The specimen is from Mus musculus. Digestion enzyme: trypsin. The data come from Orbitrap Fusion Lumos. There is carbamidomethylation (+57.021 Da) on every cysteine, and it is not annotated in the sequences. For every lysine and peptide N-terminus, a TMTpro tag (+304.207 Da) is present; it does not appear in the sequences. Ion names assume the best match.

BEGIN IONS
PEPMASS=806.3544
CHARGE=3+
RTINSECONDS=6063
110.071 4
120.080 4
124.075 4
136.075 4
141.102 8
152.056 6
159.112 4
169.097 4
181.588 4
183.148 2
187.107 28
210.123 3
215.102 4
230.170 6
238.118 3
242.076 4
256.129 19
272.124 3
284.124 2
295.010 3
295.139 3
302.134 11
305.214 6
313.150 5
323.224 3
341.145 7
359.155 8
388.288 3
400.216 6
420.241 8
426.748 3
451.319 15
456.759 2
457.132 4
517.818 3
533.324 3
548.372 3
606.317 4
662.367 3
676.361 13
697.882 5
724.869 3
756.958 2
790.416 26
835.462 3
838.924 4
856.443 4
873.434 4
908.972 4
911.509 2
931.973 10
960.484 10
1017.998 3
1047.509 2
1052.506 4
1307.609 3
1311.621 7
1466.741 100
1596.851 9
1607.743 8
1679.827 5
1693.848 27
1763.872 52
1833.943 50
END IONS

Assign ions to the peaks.
y4	457.132
b1 +D	420.241
b2 +L	533.324
b4^2 +YR	426.748
b9^2	676.361
b10 +D	1466.741
b11^2 +L	790.416
y2-98	187.107
y3-98	302.134
y4-98	359.155
b4-17	835.462
b10-18^2	724.869
b12-18^2	838.924
b13-98	1763.872
b14-98^2	931.973
b15-98^2	960.484
b16-98^2	1017.998
internal VGD	272.124
immonium Y	136.075
cleaved tag	305.214

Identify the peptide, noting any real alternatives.
DLYRPLSSDDLDS[+79.9663]VGDS[+79.9663]V
Confidence in the match: strong
Next best: DLYRPLS[+79.9663]SDDLDSVGDS[+79.9663]V (very weak); DLYRPLSS[+79.9663]DDLDSVGDS[+79.9663]V (very weak)
The doubt is over which residue is modified.

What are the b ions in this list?
b1, b2, b4, b9, b10 and b11.

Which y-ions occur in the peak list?
y4.